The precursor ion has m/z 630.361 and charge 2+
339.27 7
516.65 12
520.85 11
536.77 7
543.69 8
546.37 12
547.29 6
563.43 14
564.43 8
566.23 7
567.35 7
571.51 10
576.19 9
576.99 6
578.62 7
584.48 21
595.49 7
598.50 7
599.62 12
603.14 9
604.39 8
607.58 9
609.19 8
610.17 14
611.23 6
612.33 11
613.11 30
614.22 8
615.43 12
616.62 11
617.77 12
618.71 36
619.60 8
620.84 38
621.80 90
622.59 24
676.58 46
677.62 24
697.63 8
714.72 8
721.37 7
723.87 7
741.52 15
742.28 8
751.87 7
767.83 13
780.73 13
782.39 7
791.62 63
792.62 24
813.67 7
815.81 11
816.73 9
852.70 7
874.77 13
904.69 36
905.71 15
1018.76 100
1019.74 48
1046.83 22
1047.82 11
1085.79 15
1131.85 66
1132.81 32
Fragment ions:
563.43 → y4
676.58 → y5
791.62 → y6
904.69 → y7
1018.76 → y8
1131.85 → y9
584.48 → b5
697.63 → b6
1085.79 → b9
621.80 → precursor-H2O++
677.62 → y5 iso1
792.62 → y6 iso1
905.71 → y7 iso1
1019.74 → y8 iso1
1132.81 → y9 iso1
Plausible peptides: {"KLNLDLW[+31.9898]VAR": "85%", "another sequence or form": "15%"}
Mods: dioxidation on W7; Formula: C57H94N16O16; Theoretical neutral mass: 1258.7034 Da; Explained intensity: 52%; Bond coverage: 7 of 9; Neutral mass: 1258.707 Da; Residues whose order the peaks leave open: W7-A9

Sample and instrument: The sample was obtained from Selaginella moellendorffii. Digestion protease: trypsin. Measurements were performed with Orbitrap Fusion Lumos as the instrument. Fragment masses are of low resolution, good to about 0.5 m/z.